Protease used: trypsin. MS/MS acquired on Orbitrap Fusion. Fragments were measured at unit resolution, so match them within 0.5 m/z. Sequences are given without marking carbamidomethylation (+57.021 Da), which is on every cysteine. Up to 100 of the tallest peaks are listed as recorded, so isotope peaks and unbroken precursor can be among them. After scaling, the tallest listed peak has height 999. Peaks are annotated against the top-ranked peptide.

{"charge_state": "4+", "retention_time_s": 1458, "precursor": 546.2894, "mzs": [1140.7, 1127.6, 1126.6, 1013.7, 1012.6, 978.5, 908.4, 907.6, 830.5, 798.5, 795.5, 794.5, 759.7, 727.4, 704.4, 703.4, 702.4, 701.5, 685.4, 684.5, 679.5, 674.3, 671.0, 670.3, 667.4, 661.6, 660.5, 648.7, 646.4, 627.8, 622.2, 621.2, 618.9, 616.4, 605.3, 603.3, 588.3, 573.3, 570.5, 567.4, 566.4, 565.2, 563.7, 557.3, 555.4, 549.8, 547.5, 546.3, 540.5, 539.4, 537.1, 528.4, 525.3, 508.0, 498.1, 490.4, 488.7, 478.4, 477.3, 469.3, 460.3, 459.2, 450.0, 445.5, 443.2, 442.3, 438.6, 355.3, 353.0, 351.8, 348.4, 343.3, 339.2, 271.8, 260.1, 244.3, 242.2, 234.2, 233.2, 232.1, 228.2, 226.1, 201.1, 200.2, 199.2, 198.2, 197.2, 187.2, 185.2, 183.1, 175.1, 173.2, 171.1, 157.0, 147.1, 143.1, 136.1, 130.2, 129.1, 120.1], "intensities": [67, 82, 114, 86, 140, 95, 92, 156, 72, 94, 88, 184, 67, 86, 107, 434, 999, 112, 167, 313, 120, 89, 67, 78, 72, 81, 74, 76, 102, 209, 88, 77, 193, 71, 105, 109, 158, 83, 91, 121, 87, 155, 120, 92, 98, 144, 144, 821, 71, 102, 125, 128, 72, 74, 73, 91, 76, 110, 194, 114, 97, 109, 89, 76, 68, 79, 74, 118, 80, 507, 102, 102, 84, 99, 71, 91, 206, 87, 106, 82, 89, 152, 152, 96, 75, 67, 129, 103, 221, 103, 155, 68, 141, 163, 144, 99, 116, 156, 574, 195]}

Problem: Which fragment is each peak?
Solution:
702.4 y6
129.1 y1-H2O
351.8 y6++
703.4 y6 13C
684.5 b12++
627.8 b11++
242.2 b2
477.3 y4
588.3 y5-NH3
147.1 y1
1012.6 b9
459.2 y4-H2O
605.3 y5
348.4 y3
555.4 b5
798.5 b7
1013.7 b9 13C
339.2 b3
1140.7 b10

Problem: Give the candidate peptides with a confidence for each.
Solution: KIPTDQDVDKNLLPQENSK, 99%

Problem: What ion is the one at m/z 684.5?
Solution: That's b12++ at m/z 684.5, in other words the first 12 residues (KIPTDQDVDKNL), charge 2+.

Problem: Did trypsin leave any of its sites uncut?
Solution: 2 skipped, after K1 and K10.